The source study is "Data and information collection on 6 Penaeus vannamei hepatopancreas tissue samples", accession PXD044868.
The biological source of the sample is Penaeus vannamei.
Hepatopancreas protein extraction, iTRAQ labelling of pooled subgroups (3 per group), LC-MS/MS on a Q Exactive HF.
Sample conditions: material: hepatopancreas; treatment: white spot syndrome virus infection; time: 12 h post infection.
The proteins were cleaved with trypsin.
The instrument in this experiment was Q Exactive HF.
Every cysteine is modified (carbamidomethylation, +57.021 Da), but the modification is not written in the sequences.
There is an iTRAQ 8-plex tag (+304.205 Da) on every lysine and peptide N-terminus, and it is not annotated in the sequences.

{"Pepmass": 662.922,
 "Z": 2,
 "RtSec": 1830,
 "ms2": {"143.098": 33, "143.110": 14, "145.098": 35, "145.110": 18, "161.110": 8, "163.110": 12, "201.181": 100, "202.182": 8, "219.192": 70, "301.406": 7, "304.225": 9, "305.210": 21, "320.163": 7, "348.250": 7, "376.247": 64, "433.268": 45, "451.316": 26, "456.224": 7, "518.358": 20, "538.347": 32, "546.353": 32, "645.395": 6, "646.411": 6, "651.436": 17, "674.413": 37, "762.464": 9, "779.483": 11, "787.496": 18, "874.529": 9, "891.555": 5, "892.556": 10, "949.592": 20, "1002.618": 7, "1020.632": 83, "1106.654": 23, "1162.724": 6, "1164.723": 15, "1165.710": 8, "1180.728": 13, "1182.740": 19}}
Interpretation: AGIQLSK, near certain
Modifications: only the fixed ones | Elemental formula: C45[13C]14H105N15[15N]2O16 | Calculated mass: 1323.8336 Da | Matched intensity: 42% | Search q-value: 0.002 | Neutral mass: 1323.829 Da | Order taken from the database: none
Ions assigned: 451.316 -> y1; 538.347 -> y2; 651.436 -> y3; 779.483 -> y4; 949.592 -> y6; 376.247 -> b1; 433.268 -> b2; 546.353 -> b3; 674.413 -> b4; 787.496 -> b5; 874.529 -> b6; 762.464 -> y4-NH3; 348.250 -> a1; 518.358 -> a3; 646.411 -> a4; 305.210 -> intact tag